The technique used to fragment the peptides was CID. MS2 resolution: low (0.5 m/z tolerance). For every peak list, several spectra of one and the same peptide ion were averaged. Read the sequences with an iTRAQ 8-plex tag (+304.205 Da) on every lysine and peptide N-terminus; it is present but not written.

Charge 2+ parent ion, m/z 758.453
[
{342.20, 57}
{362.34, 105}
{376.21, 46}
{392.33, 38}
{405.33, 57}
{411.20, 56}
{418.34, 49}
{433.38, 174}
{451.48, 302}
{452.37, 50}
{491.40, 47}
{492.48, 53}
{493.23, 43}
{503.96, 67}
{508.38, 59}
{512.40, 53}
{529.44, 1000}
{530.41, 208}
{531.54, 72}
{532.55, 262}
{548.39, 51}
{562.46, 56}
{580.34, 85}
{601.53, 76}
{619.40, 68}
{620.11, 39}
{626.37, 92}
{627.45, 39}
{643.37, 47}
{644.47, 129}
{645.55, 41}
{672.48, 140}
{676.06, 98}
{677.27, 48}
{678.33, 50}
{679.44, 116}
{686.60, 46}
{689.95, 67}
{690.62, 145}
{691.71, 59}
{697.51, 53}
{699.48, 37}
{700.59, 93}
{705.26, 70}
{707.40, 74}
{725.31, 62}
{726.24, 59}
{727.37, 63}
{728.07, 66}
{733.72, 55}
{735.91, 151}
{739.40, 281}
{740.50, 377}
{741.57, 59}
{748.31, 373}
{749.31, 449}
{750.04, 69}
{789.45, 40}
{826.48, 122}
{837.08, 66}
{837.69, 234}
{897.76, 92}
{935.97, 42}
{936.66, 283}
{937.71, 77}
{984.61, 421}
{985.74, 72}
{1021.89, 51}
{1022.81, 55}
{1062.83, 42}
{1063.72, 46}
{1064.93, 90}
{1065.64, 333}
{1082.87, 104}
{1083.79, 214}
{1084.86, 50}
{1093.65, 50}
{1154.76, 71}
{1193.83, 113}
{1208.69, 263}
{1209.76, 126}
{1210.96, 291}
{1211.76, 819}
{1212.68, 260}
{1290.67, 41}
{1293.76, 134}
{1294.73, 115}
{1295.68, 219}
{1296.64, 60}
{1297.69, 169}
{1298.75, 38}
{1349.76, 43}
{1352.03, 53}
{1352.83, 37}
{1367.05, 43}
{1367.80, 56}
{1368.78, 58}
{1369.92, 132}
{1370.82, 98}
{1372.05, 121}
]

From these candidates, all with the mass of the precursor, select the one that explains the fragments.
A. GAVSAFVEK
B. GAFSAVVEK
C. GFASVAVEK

Option A: GAVSAFVEK. Tally of matched b and y ions: 17 for A, 10 for B and 11 for C.

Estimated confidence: 0.99
Marked peaks:
- 362.34: b1
- 433.38: b2
- 451.48: y1
- 452.37: y1 M+1
- 532.55: b3
- 562.46: y2-H2O
- 580.34: y2
- 601.53: b4-H2O
- 619.40: b4
- 672.48: b5-H2O
- 679.44: y3
- 690.62: b5
- 691.71: b5 M+1
- 749.31: parent-H2O^2+
- 826.48: y4
- 837.69: b6
- 897.76: y5
- 936.66: b7
- 937.71: b7 M+1
- 984.61: y6
- 985.74: y6 M+1
- 1065.64: b8
- 1083.79: y7
- 1084.86: y7 M+1
- 1154.76: y8